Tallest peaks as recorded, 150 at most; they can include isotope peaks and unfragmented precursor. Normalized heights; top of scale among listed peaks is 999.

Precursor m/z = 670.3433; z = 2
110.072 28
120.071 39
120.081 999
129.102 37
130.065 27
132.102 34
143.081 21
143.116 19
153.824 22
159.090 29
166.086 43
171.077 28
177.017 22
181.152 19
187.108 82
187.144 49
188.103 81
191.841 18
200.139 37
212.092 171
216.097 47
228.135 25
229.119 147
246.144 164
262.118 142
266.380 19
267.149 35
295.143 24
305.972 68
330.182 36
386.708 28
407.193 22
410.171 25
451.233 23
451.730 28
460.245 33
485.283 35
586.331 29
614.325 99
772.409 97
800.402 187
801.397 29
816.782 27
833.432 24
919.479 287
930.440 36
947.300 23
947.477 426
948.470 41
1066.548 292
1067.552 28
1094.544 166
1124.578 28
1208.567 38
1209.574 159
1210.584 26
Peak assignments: y1+ 132.102, y2+ 246.144, y8+ 1124.578, b2+ 216.097, b4+ 485.283, b5+ 614.325, b6+ 800.402, b7+ 947.477, b8+ 1094.544, b9+ 1208.567, y2-H2O+ 228.135, y2-NH3+ 229.119, b7-NH3+ 930.440, a2+ 188.103, a5+ 586.331, a6+ 772.409, a7+ 919.479, a8+ 1066.548, internal FN 262.118, internal FF-CO 267.149, internal FF 295.143, F immonium 120.081, W immonium 159.090, a8+ iso1 1067.552
Proposed peptide: NTIREWFFNL
Conf.: 99%
Lower-ranked matches: n/a
Mods: none
Elemental formula: C64H90N16O16
Precursor error: -0.0 ppm
Explained intensity: 73%
Backbone bonds with an ion: 7 of 9
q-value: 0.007
Species: Homo sapiens
Specificity: one end was not made by the enzyme

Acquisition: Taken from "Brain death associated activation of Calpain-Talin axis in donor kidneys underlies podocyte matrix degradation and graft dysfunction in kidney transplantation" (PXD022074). The biological source of the sample is Homo sapiens. The sample: run type: fraction series; material: kidney cortex biopsy, pooled; fraction: gel slice 06. The proteins underwent trypsin digestion. Acquisition was done on Q Exactive HF.